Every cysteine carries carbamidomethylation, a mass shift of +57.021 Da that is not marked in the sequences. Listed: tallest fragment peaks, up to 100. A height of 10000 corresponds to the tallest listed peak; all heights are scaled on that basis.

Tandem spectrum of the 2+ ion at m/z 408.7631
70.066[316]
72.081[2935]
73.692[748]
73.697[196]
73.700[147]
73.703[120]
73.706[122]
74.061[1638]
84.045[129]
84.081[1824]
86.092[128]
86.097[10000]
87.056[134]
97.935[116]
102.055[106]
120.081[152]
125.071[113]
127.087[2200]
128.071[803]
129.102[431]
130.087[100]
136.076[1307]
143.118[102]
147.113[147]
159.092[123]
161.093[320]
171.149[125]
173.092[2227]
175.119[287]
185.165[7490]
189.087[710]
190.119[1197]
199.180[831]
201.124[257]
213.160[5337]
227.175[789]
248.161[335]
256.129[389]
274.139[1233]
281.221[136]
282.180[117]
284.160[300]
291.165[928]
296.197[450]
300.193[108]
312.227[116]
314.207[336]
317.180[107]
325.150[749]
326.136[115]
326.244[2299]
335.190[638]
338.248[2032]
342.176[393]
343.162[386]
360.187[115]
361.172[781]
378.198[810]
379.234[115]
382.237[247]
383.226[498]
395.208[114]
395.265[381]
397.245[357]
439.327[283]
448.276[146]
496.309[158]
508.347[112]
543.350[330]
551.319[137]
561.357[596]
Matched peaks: [(72.081, "immonium V"), (84.081, "immonium K-NH3"), (86.097, "immonium L/I"), (129.102, "y1-H2O"), (130.087, "y1-NH3"), (147.113, "y1"), (185.165, "a2"), (199.180, "internal-LI-CO"), (201.124, "internal-LS"), (213.160, "b2"), (227.175, "internal-LI"), (274.139, "y3-NH3"), (282.180, "b3-H2O"), (291.165, "y3"), (296.197, "internal-LSL-H2O"), (300.193, "b3"), (314.207, "internal-LSL"), (395.265, "b4-H2O"), (508.347, "b5-H2O")]
Peptide call: VLSLIGSK, tentative
Neutral mass: 815.512 Da

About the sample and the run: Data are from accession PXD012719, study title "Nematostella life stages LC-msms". Species: Nematostella vectensis. For digestion, trypsin was used. Recorded with HCD fragmentation (instrument: Q Exactive).